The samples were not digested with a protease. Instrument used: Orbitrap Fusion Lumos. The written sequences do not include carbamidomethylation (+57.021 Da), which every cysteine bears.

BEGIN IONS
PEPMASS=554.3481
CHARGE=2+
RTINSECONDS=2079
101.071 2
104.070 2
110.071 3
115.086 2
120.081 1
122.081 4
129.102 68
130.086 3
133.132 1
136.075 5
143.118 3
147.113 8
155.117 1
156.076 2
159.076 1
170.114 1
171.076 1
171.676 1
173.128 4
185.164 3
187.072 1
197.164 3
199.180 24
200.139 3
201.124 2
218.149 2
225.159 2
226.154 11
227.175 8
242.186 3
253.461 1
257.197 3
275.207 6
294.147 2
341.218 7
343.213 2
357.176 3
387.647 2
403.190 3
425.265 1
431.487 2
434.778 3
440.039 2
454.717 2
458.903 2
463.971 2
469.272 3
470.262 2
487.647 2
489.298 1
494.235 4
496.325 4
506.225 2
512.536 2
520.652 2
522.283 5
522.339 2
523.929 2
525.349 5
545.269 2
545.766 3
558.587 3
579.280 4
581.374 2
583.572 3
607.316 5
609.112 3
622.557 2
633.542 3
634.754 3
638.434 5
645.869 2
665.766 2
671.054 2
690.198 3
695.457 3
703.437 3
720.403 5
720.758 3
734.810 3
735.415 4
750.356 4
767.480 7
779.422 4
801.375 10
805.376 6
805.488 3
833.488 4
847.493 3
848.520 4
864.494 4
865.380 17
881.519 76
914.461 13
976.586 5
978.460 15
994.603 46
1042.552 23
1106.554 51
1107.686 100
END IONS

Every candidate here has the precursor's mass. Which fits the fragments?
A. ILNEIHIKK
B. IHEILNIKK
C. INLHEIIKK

A
The counts of b and y ions that match are 12 for A, 5 for B and 8 for C.

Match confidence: almost certain
What each peak is:
y1 147.113
y2 275.207
y4 525.349
y5 638.434
y6 767.480
y7 881.519
y8 994.603
b2 227.175
b3 341.218
b4 470.262
b6 720.403
b7 833.488
y1-H2O 129.102
y1-NH3 130.086
y2-H2O 257.197
y7-NH3 864.494
y8-H2O 976.586
a2 199.180
a7 805.488
prec 1107.686
int(LNE) 357.176
int(NEIH) 494.235
Imm-H 110.071